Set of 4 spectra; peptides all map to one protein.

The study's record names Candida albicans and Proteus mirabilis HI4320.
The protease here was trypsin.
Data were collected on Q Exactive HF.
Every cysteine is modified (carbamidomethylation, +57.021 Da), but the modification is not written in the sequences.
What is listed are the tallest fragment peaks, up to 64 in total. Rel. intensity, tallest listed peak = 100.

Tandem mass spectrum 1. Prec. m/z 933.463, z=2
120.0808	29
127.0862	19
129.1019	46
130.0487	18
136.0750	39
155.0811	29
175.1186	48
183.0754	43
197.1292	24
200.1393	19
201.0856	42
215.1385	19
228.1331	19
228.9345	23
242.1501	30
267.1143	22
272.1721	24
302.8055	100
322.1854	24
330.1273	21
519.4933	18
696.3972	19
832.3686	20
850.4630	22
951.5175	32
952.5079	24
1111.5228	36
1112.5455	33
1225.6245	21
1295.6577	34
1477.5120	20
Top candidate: EAELQAICTMGINLFR, 99%
Assigned peaks: 120.0808 -> Imm-F, 175.1186 -> y1, 183.0754 -> b2-18, 201.0856 -> b2, 322.1854 -> y2, 330.1273 -> b3, 850.4630 -> y7, 951.5175 -> y8, 1111.5228 -> y9, 1295.6577 -> y11

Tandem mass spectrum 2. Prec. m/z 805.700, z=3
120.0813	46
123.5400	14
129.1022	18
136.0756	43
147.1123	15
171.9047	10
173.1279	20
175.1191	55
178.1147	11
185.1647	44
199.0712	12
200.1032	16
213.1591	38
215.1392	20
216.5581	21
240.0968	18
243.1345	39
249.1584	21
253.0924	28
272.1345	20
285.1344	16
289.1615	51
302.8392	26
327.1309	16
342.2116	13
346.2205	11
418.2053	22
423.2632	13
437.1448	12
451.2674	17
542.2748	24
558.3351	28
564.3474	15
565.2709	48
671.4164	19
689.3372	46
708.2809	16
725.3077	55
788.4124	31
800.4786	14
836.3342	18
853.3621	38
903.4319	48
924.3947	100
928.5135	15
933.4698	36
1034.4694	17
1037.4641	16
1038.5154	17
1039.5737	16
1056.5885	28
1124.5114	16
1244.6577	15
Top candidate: LYQHFVDMQESIAQCFENR, 99%
Assigned peaks: 120.0813 -> Imm-F, 136.0756 -> Imm-Y, 175.1191 -> y1, 200.1032 -> int AQ, 249.1584 -> a2, 272.1345 -> y2-17, 285.1344 -> int HF, 289.1615 -> y2, 418.2053 -> y3, 437.1448 -> int CFE, 542.2748 -> b4, 565.2709 -> y4, 689.3372 -> b5, 708.2809 -> y5-17, 725.3077 -> y5, 788.4124 -> b6, 836.3342 -> y6-17, 853.3621 -> y6, 903.4319 -> b7, 924.3947 -> y7, 1034.4694 -> b8, 1037.4641 -> y8, 1124.5114 -> y9

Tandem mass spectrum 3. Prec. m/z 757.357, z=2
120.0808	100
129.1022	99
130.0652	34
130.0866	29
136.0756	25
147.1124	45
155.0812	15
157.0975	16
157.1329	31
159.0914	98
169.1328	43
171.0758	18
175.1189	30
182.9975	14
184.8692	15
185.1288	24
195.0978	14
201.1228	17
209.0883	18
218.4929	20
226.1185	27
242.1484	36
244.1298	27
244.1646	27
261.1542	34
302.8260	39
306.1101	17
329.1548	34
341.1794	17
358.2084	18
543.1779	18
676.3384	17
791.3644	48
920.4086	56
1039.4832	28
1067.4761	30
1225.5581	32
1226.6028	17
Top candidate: RGDLSFDEFWNK, 99%
Assigned peaks: 120.0808 -> Imm-F, 129.1022 -> y1-18, 130.0866 -> y1-17, 147.1124 -> y1, 159.0914 -> Imm-W, 201.1228 -> int LS, 244.1298 -> y2-17, 261.1542 -> y2, 329.1548 -> b3, 676.3384 -> b6, 791.3644 -> b7, 920.4086 -> b8, 1039.4832 -> a9, 1067.4761 -> b9

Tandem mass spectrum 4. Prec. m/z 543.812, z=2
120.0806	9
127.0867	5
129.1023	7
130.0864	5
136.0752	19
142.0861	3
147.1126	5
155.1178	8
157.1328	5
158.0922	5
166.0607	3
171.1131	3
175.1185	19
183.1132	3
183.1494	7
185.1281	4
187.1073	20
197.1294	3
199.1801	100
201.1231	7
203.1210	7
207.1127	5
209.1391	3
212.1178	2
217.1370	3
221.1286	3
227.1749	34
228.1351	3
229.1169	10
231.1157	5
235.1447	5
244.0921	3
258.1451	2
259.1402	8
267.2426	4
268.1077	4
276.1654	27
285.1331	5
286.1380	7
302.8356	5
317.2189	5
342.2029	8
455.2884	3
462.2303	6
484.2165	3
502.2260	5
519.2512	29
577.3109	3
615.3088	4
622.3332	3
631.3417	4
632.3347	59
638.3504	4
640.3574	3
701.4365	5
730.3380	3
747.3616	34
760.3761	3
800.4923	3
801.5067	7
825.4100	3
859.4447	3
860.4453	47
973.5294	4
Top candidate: LILDLGGETR, 99%
Assigned peaks: 158.0922 -> y1-17, 171.1131 -> int LG, 175.1185 -> y1, 199.1801 -> a2, 201.1231 -> int LD-28, 227.1749 -> b2, 228.1351 -> int LGG, 229.1169 -> int LD, 244.0921 -> int GGE, 259.1402 -> y2-17, 276.1654 -> y2, 286.1380 -> int DLG, 342.2029 -> int ILD, 455.2884 -> b4, 462.2303 -> y4, 502.2260 -> y5-17, 519.2512 -> y5, 615.3088 -> y6-17, 632.3347 -> y6, 730.3380 -> y7-17, 747.3616 -> y7, 860.4453 -> y8, 973.5294 -> y9

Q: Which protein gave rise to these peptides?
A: Methionine--tRNA ligase (metG, B4ESY6, Proteus mirabilis).

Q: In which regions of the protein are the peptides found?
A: RGDLSFDEFWNK (272-283), LYQHFVDMQESIAQCFENR (417-435), EAELQAICTMGINLFR (470-485), LILDLGGETR (599-608).

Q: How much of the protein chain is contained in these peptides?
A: Sequence coverage: 57/675 residues, 8%.